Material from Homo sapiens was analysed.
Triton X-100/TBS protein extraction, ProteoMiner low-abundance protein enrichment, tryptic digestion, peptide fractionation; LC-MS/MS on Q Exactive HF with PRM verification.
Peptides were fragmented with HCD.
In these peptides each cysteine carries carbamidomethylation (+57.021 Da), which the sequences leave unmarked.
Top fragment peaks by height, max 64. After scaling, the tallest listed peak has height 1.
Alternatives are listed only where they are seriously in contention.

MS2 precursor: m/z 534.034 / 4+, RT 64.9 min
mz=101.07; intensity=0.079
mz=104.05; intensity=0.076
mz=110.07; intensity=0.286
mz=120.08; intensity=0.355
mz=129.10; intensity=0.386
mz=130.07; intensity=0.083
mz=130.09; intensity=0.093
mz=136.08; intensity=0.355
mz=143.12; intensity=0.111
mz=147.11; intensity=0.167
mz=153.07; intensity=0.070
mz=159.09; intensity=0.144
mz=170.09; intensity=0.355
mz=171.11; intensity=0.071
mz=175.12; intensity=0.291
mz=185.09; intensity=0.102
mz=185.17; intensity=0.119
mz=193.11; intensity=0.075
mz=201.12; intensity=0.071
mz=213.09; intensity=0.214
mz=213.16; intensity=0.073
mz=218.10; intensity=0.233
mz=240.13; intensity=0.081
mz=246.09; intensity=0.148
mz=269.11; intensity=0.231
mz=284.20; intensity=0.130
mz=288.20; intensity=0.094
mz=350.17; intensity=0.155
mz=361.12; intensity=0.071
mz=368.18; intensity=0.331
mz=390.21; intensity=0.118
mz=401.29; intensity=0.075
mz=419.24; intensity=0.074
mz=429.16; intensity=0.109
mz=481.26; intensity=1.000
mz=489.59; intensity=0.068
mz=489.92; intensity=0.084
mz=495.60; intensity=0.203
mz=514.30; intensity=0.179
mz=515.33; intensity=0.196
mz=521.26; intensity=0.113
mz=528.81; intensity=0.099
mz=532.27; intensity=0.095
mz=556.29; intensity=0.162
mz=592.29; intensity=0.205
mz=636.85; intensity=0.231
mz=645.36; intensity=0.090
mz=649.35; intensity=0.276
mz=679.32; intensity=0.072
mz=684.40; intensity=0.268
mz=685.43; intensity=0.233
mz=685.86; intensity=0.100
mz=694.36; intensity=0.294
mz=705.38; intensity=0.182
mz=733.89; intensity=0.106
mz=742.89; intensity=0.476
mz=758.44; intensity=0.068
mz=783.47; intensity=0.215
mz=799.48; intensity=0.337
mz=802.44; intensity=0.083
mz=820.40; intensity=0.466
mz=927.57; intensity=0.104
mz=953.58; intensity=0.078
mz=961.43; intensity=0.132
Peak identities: y1 175.12; y2 288.20; y3 401.29; y4 515.33; y6 685.43; y7 799.48; y8 927.57; y9++ 528.81; y11++ 636.85; y12++ 694.36; y13++ 742.89; y13+++ 495.60; b2 269.11; b3 368.18; b4 481.26; b6 649.35; y12-NH3++ 685.86; y13-H2O++ 733.89; b3-H2O 350.17; internal-GL-CO 143.12; internal-GL 171.11; internal-PD-CO 185.09; internal-VL-CO 185.17; internal-PD 213.09; internal-VL 213.16; internal-PDTD 429.16; M immonium 104.05; H immonium 110.07
Ranked matches:
1. HMVLPAPDTDEKNGLNLLR (prob. 99%)
Formula: C92H153N27O29S | Explained intensity: 51% | Protein match: Stalled ribosome sensor GCN1 (GCN1, Q92616) | Protein positions: 1110-1128 | Stretches of unproven order: H1-M2, P5-A6, T9-D10, G14-L15